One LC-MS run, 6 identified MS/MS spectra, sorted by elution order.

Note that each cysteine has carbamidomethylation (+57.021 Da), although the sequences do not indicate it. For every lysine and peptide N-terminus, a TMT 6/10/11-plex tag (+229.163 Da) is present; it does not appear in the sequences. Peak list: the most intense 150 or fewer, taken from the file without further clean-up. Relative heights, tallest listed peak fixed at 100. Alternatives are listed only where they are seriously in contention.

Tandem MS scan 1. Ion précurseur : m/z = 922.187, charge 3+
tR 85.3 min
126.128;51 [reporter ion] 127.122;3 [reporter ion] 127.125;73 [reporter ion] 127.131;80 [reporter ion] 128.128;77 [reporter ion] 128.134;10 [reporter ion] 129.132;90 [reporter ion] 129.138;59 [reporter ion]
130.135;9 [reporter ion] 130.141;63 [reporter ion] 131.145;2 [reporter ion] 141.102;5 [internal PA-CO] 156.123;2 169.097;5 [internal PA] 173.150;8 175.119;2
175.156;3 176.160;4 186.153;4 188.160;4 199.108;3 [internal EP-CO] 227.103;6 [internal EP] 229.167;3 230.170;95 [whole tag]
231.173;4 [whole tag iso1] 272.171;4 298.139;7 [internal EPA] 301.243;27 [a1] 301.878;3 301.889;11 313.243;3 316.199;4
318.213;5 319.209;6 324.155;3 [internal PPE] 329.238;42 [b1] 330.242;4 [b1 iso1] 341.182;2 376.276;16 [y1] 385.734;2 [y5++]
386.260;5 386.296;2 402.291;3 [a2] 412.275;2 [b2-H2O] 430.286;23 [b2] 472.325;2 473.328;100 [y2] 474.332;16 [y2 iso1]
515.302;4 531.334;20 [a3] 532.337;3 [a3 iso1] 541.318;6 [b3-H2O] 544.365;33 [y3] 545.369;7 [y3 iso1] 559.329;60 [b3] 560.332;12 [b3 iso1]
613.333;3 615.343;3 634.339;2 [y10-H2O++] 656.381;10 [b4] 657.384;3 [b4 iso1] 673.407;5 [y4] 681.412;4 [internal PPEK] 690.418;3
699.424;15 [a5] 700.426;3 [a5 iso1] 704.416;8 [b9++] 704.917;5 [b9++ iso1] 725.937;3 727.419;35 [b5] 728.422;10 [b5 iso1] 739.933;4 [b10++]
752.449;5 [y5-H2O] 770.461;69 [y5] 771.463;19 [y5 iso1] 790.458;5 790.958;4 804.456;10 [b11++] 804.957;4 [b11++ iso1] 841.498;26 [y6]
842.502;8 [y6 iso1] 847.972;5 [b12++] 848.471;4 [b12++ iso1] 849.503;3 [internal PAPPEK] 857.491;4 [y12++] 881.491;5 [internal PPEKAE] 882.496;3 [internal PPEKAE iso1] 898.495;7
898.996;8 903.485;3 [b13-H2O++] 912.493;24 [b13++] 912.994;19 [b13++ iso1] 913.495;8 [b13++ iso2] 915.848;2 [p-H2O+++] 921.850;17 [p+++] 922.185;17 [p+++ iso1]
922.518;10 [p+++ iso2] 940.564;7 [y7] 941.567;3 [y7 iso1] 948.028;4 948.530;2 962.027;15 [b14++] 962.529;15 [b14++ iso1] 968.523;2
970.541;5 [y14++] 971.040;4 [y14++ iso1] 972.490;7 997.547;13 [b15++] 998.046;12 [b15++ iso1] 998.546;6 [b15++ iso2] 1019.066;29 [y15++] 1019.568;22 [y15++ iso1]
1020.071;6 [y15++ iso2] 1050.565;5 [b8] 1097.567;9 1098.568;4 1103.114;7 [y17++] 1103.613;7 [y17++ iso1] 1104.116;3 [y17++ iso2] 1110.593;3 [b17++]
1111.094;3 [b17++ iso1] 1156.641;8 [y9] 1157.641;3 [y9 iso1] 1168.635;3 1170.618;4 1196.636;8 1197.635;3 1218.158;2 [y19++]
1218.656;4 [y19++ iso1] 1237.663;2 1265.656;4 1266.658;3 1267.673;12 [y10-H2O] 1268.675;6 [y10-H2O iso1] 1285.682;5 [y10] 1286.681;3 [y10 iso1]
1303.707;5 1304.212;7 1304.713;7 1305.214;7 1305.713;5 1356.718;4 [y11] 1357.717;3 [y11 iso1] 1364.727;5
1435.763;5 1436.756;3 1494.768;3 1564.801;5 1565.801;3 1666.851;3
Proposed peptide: VTEPAPPEKAESEVAPEAPK with an M+1 precursor [0.99]
Matched intensity: 88% | Bond coverage: 18 of 19 | Protein: Myosin-binding protein C, cardiac-type (Mybpc3, A9JR55) | Protein positions: 94-113 | Precursor neutral mass: 2763.539 Da (M+1 peak) | Order not shown by the fragments: P7-E8

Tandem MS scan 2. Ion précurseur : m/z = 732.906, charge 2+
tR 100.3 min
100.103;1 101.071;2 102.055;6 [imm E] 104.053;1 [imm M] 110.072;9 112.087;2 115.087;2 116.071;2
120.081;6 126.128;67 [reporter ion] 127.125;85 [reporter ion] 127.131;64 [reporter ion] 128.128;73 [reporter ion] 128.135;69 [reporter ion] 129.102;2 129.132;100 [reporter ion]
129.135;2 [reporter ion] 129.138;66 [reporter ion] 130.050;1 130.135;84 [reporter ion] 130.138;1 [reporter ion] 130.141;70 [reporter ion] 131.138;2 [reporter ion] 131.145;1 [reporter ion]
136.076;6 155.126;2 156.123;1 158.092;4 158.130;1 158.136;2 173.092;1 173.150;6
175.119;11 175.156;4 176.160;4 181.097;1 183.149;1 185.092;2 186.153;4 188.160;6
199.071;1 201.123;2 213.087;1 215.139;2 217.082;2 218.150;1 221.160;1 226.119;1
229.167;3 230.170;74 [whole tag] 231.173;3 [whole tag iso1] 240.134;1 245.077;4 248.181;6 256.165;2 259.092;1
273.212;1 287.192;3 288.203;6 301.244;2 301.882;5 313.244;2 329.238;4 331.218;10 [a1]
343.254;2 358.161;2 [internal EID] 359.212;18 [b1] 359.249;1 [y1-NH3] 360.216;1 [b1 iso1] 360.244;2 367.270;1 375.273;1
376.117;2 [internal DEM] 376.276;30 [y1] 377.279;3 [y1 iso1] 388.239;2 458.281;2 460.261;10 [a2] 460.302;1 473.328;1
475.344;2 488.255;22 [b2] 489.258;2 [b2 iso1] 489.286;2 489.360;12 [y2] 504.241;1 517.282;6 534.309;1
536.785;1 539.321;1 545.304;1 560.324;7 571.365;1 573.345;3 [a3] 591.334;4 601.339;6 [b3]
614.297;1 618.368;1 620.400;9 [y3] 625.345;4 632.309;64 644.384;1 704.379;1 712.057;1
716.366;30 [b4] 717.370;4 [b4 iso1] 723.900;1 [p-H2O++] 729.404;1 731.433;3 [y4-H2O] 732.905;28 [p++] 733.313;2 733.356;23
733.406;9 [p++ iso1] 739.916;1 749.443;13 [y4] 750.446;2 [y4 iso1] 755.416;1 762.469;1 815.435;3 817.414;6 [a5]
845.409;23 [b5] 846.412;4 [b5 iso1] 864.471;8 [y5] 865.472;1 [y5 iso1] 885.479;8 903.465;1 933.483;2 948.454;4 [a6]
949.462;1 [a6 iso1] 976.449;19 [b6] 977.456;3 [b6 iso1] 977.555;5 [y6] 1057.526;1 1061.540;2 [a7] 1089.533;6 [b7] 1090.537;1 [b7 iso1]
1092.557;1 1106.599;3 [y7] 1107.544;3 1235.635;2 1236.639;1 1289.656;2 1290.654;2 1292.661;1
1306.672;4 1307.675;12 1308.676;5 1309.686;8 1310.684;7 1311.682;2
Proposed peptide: EEIDEMIK [0.99]
Matched intensity: 76% | Bond coverage: 7 of 7 | Protein: Myosin regulatory light chain 2, ventricular/cardiac muscle isoform (Myl2, P51667) | Protein positions: 64-71 | Precursor neutral mass: 1463.797 Da | Order not shown by the fragments: none

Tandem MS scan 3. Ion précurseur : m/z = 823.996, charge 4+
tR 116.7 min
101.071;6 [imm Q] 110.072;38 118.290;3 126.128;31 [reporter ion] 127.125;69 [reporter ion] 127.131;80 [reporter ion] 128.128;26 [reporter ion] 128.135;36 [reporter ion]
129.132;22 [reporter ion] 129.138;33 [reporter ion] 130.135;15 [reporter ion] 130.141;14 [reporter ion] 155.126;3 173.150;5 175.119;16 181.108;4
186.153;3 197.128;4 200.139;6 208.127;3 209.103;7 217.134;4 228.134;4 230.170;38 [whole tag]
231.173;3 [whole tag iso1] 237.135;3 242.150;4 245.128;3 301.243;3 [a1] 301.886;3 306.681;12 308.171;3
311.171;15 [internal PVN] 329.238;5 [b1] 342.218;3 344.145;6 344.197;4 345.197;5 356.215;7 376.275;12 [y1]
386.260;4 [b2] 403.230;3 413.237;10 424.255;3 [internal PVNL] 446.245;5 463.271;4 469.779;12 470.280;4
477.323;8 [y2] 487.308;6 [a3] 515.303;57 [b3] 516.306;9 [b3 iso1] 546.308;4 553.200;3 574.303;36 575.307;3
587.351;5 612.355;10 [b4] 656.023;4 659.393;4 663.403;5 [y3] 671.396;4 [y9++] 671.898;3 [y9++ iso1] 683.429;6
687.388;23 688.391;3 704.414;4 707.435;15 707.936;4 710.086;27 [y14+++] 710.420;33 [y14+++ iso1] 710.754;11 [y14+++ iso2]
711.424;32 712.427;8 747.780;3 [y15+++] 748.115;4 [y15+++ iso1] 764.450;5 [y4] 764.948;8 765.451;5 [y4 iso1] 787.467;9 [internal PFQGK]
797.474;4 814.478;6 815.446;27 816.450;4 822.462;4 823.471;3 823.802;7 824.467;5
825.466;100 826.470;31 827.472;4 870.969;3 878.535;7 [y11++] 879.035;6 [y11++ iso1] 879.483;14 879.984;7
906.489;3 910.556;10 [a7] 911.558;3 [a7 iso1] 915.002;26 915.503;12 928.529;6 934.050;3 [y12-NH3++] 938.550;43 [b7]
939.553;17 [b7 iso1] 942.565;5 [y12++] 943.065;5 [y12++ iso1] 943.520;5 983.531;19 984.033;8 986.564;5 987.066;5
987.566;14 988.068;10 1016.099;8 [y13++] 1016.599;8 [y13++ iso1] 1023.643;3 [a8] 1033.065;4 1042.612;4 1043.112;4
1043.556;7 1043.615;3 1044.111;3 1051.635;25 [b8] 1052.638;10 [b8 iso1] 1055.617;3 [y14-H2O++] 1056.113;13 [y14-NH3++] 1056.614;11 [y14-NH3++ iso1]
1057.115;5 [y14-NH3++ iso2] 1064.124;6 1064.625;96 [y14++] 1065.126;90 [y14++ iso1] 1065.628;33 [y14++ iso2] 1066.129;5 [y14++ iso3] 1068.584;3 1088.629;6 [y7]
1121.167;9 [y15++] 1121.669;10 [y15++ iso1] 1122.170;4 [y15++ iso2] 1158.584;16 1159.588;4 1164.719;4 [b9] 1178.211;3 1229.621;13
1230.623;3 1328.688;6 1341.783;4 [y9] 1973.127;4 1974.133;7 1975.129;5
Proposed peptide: VGEPVNLLIPFQGKPRPQVTWTK with an M+1 precursor [0.99]
Matched intensity: 58% | Bond coverage: 16 of 22 | Protein: Myosin-binding protein C, cardiac-type (Mybpc3, O70468) | Protein positions: 983-1005 | Precursor neutral mass: 3291.955 Da (M+1 peak) | Order not shown by the fragments: V5-L7, G13-K14, P15-R16, P17-V19

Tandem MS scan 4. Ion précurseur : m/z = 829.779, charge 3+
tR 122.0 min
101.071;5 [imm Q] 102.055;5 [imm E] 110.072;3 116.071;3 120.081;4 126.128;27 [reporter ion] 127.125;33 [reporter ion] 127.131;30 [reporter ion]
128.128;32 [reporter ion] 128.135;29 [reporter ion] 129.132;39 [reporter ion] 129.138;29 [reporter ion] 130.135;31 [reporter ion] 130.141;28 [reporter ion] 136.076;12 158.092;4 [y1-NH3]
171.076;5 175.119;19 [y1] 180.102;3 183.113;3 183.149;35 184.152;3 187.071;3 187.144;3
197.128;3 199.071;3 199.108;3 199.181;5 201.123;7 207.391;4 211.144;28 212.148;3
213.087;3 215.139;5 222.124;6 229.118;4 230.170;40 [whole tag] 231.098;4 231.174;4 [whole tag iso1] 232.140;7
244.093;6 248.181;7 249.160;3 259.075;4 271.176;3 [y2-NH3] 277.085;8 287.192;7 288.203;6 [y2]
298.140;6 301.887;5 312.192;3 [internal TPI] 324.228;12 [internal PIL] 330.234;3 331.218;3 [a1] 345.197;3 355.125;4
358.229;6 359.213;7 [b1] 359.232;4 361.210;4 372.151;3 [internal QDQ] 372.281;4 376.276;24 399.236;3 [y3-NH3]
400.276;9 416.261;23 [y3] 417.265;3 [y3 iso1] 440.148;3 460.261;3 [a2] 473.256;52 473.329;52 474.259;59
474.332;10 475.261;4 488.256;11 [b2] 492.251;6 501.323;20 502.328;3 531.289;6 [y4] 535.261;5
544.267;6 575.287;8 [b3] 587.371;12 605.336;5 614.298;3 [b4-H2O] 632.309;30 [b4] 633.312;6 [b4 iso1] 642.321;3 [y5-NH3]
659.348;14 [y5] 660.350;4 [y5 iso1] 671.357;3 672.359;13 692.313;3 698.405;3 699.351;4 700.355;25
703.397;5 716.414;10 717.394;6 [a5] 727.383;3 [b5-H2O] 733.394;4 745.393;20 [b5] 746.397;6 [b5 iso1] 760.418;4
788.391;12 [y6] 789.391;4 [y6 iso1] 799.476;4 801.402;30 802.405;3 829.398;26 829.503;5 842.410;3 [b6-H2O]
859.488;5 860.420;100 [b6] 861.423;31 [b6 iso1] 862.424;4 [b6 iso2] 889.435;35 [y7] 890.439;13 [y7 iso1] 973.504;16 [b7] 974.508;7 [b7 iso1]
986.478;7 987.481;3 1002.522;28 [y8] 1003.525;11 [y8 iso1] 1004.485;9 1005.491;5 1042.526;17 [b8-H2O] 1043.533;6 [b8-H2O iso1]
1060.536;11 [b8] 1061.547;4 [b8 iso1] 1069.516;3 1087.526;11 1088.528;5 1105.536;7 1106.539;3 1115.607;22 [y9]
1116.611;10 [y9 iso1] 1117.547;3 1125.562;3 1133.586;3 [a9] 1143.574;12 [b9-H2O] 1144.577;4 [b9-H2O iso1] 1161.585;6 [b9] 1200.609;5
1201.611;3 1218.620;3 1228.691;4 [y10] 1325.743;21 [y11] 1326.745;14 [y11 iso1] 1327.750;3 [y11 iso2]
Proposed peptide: EESGLDLSTPILITEQDQIR with an M+1 precursor [0.99]
Matched intensity: 57% | Bond coverage: 19 of 19 | Protein: PGC-1 and ERR-induced regulator in muscle protein 1 (Perm1, Q149B8) | Protein positions: 245-264 | Precursor neutral mass: 2486.315 Da (M+1 peak) | Order not shown by the fragments: none

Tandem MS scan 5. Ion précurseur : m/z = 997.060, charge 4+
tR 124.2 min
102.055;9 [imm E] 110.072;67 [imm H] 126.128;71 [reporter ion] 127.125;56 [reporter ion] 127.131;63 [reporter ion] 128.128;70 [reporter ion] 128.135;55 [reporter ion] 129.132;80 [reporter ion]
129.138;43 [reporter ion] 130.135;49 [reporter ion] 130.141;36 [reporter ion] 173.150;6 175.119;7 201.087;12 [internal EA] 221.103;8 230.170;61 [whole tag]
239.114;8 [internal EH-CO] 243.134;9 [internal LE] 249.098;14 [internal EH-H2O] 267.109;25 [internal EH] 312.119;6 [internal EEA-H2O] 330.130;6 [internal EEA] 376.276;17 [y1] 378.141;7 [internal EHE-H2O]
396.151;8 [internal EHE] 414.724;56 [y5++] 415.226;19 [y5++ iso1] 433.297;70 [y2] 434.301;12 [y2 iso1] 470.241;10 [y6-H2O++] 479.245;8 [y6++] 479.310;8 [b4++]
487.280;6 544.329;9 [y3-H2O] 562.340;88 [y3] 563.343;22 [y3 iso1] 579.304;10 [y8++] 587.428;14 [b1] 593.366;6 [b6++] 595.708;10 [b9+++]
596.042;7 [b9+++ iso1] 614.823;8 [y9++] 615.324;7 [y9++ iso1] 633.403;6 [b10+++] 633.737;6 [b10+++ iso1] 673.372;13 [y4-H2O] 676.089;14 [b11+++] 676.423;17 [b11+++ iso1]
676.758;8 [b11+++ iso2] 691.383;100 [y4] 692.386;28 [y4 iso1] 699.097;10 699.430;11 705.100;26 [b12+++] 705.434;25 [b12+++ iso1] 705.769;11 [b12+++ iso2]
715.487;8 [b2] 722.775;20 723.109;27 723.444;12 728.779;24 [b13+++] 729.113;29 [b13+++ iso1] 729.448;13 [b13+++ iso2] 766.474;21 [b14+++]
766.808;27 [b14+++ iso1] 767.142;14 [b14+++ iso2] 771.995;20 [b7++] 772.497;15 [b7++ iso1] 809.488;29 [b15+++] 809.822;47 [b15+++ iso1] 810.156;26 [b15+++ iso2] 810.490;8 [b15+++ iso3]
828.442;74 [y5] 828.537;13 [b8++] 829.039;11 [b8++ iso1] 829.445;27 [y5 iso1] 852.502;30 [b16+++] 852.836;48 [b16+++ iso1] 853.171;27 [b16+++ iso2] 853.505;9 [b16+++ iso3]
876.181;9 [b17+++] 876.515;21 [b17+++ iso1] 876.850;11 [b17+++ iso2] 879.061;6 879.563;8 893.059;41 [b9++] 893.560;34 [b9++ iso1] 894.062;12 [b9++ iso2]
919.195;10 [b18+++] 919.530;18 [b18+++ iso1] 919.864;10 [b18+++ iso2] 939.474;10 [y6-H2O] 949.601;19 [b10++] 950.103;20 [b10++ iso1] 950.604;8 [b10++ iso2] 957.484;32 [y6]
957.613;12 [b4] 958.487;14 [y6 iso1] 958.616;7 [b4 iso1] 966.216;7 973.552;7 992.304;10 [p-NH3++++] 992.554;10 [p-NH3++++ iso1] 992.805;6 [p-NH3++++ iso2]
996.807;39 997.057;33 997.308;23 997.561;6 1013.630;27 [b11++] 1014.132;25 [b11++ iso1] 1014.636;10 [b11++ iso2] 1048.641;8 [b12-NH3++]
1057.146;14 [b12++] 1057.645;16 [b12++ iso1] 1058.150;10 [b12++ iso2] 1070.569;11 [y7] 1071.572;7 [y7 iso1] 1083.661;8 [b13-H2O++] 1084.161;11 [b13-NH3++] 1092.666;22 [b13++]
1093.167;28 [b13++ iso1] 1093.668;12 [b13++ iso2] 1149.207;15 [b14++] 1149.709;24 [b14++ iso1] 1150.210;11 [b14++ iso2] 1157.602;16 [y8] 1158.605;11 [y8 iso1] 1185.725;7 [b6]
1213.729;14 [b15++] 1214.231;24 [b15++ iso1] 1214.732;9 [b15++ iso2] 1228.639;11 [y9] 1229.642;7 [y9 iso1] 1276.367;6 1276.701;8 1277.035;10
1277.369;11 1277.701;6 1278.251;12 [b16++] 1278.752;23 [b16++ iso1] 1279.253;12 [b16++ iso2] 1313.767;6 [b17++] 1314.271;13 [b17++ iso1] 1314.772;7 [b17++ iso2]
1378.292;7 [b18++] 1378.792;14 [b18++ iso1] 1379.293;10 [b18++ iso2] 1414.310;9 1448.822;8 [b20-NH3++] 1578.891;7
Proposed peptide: KQLEVEKLELQSALEEAEASLEHEEGK with an M+2 precursor [0.99]
Matched intensity: 90% | Bond coverage: 24 of 26 | Protein: Myosin-6 (Myh6, Q02566) | Protein positions: 1533-1559 | Precursor neutral mass: 3984.211 Da (M+2 peak) | Order not shown by the fragments: L3-E4, V5-E6

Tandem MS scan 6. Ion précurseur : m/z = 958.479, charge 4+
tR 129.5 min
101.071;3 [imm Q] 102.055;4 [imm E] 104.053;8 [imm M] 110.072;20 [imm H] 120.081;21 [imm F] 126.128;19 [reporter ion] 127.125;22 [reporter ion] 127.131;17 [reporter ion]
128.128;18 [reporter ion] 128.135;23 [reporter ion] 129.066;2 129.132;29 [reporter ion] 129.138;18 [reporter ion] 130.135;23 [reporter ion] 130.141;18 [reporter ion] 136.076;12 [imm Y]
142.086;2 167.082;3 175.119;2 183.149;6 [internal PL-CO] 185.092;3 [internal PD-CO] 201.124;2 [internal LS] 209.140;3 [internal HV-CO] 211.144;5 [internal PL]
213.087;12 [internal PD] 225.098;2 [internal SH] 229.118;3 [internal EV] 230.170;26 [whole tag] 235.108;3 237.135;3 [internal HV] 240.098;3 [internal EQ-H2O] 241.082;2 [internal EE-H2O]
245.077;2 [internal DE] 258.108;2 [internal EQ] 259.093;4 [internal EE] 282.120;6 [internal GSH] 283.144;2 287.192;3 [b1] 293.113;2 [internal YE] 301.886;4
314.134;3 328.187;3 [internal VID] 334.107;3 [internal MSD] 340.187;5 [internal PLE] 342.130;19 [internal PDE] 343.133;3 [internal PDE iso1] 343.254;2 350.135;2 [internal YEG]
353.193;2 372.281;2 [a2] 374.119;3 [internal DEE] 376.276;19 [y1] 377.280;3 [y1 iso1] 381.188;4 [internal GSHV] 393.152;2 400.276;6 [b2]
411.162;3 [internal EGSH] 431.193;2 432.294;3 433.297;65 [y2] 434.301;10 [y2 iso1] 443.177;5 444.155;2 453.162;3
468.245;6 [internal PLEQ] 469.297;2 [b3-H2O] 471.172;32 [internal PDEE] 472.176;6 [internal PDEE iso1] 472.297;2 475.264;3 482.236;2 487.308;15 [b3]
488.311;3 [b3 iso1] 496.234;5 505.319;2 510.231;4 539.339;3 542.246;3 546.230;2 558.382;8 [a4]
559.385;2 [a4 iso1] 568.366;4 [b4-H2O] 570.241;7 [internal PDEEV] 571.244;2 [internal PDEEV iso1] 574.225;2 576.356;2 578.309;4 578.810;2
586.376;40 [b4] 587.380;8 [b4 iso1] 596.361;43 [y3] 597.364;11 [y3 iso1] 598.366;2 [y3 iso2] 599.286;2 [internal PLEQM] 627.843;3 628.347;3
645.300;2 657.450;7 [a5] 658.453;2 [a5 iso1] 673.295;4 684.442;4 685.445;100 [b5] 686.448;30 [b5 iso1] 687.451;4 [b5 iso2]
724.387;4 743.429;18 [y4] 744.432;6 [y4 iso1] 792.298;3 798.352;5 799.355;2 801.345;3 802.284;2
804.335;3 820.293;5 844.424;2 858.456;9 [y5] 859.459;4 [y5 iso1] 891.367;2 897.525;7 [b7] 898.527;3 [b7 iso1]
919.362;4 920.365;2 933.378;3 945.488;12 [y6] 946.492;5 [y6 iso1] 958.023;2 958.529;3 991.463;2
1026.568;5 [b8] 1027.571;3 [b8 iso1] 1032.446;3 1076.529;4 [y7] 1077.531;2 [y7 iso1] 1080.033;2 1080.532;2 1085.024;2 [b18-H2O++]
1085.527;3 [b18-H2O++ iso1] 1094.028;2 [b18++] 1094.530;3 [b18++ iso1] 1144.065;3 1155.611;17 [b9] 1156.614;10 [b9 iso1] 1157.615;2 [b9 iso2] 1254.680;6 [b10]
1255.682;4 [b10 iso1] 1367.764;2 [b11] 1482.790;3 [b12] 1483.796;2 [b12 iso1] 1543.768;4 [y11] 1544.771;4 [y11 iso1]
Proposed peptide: GLSVVPDEEVIDMYEGSHVPLEQMSDFYGK with an M+2 precursor [0.99]
Matched intensity: 87% | Bond coverage: 20 of 29 | Precursor neutral mass: 3829.887 Da (M+2 peak) | Order not shown by the fragments: P6-D7, M13-H18, P20-Q23

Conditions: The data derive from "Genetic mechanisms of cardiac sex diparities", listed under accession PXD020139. The analysed material came from Mus musculus. Sample conditions: material: heart; mixed conditions: sexes and strains or genotypes in one TMT set; fraction: 3. Proteolytic enzyme: trypsin. Mass spectrometer Q Exactive HF, fragmentation HCD.